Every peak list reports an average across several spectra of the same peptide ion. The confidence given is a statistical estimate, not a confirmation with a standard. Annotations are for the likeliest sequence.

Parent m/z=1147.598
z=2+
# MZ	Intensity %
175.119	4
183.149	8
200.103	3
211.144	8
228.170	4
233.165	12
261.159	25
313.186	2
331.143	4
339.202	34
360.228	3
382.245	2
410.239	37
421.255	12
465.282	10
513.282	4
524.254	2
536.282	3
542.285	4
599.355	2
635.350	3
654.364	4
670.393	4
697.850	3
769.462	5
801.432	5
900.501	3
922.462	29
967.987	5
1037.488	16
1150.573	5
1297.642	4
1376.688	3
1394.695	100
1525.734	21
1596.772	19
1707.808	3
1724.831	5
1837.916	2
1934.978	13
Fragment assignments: 175.119 is y1; 421.255 is y3; 536.282 is y4; 635.350 is y5; 922.462 is y8; 1037.488 is y9; 1150.573 is y10; 1297.642 is y11; 1394.695 is y12; 697.850 is y12^2; 1525.734 is y13; 1596.772 is y14; 1724.831 is y15; 1837.916 is y16; 1934.978 is y17; 967.987 is y17^2; 261.159 is b2; 360.228 is b3; 769.462 is b7; 900.501 is b8; 1376.688 is y12-H2O; 1707.808 is y15-NH3; 233.165 is a2; 183.149 is int PL-CO; 200.103 is int QA; 211.144 is int PL; 313.186 is int LQA; 331.143 is int QAM; 339.202 is int PLQ; 410.239 is int PLQA
Match: LFVPLQAMPFIDGTEVDFVR (0.99)
Molecular formula: C108H164N24O29S
Monoisotopic mass: 2293.1817 Da
Share of listed intensity explained: 90%
Taxon: Escherichia coli

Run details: Sample: Escherichia coli. For these spectra the fragmentation method was HCD.